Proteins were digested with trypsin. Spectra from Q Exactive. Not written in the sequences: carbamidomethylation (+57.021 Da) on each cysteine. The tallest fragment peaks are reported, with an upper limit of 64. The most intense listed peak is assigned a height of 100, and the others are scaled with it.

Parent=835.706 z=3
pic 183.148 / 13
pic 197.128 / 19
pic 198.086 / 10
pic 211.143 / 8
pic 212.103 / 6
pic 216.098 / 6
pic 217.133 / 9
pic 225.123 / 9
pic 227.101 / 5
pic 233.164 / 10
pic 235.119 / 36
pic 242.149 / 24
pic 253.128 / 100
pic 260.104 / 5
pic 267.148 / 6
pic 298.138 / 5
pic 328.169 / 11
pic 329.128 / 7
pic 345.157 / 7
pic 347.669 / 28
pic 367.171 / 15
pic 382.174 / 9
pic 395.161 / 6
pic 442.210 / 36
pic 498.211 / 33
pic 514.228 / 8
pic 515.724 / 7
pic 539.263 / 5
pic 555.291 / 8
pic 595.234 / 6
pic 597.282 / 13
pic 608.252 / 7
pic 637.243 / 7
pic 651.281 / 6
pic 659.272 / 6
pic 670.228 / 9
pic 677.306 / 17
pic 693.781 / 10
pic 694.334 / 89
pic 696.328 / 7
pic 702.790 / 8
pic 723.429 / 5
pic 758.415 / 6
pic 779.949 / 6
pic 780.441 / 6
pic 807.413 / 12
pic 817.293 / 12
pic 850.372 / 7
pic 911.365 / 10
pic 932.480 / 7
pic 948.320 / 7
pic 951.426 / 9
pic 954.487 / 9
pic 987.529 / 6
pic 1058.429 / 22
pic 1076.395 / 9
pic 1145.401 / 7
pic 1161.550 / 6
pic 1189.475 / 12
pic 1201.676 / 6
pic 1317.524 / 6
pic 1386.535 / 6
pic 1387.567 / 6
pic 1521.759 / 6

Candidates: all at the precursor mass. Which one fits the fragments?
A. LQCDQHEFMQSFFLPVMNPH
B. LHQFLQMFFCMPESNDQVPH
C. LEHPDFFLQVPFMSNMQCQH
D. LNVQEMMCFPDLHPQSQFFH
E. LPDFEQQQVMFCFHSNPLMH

Which one? A, LQCDQHEFMQSFFLPVMNPH. Count the b and y ions that match: 16 for A, 1 for B, 1 for C, 0 for D and 1 for E.

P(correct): 0.99
Fragment ions: internal LP-CO (183.148); internal PV (197.128); internal QS-H2O (198.086); internal LP (211.143); internal NP (212.103); internal QS (216.098); b2-NH3 (225.123); y2-H2O (235.119); b2 (242.149); y2 (253.128); internal MQ (260.104); internal PVM (328.169); internal VMN (345.157); y6^2+ (347.669); y3 (367.171); internal SFF (382.174); internal PVMN (442.210); y4 (498.211); internal PVMNP (539.263); b9^2+ (595.234); y5 (597.282); b10^2+ (659.272); y6-NH3 (677.306); b11-H2O^2+ (693.781); y6 (694.334); b11^2+ (702.790); y7 (807.413); b7 (911.365); y8 (954.487); b8 (1058.429); b9 (1189.475); b10 (1317.524); b11-H2O (1386.535)